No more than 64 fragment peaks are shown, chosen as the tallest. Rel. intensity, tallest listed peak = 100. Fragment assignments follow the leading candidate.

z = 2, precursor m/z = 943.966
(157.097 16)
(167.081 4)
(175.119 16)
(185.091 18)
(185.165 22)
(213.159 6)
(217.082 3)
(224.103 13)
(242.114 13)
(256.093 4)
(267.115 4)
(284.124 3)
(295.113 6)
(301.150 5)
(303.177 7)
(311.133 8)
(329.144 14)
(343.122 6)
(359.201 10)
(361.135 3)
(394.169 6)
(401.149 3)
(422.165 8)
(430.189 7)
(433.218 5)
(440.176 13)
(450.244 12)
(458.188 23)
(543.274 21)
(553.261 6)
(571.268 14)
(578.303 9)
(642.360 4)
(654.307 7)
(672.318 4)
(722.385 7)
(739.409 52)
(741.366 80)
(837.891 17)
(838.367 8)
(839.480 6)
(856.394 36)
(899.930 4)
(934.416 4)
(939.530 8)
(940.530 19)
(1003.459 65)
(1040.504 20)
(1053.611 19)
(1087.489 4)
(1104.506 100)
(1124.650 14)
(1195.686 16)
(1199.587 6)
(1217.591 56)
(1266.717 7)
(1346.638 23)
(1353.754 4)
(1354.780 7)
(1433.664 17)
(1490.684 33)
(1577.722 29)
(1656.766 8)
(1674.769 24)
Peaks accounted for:
y1+ +R 175.119
y2+ +Q 303.177
y3+ +F 450.244
y4+ +Q 578.303
y5+ +Y 741.366
y6+ +D 856.394
y7+ +F 1003.459
y8+ +T 1104.506
y9+ +L 1217.591
y10+ +E 1346.638
y11+ +S 1433.664
y12+ +G 1490.684
y13+ +S 1577.722
y14+ +P 1674.769
y14++ 837.891
b2+ +LV 213.159
y3-NH3+ 433.218
y8-NH3+ 1087.489
y9-H2O+ 1199.587
y14-H2O+ 1656.766
a2+ 185.165
int PS-CO 157.097
int PS-H2O 167.081
int PS 185.091
int SE 217.082
int PSG-H2O 224.103
int PSG 242.114
int PSGS 329.144
int SGSE 361.135
int PSGSE 458.188
int PSGSEL 571.268
Peptide: LVPSGSELTFDYQFQR [confident]
Mods: none; Chemical formula: C86H127N21O27; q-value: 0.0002

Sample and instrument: Digestion of the proteins employed trypsin. The data come from Orbitrap Fusion Lumos.